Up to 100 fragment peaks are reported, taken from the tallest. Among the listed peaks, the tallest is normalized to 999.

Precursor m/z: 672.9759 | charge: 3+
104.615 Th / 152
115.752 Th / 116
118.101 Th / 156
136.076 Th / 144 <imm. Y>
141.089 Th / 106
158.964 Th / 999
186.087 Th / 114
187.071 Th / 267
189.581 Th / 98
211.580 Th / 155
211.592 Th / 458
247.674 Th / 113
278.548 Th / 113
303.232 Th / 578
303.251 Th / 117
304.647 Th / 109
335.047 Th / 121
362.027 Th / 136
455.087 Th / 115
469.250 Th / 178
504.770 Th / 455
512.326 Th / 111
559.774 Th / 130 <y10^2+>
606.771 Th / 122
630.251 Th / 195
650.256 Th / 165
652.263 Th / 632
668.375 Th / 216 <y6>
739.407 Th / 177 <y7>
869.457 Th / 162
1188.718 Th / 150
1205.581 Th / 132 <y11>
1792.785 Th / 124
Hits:
* (-17.03)-QEGESGQISSYEAPIHSSK, tentative
Neutral mass: 2015.906 Da

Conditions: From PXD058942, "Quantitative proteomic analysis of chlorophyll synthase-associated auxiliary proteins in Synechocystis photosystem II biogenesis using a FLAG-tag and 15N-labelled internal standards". This one is from Synechocystis sp. PCC 6803. The study examines how chlorophyll synthase (ChlG) associates with Ycf39 and the high-light-inducible proteins HliC and HliD during photosystem II biogenesis in Synechocystis. FLAG-tagged ChlG complexes were pulled down from thylakoid membranes and quantified by mass spectrometry against 15N-labelled artificial protein standards. The deposited runs are two replicate pulldowns from the HliC knock-out strain after a shift to high light. The digest was prepared with trypsin. Spectra from Q Exactive HF.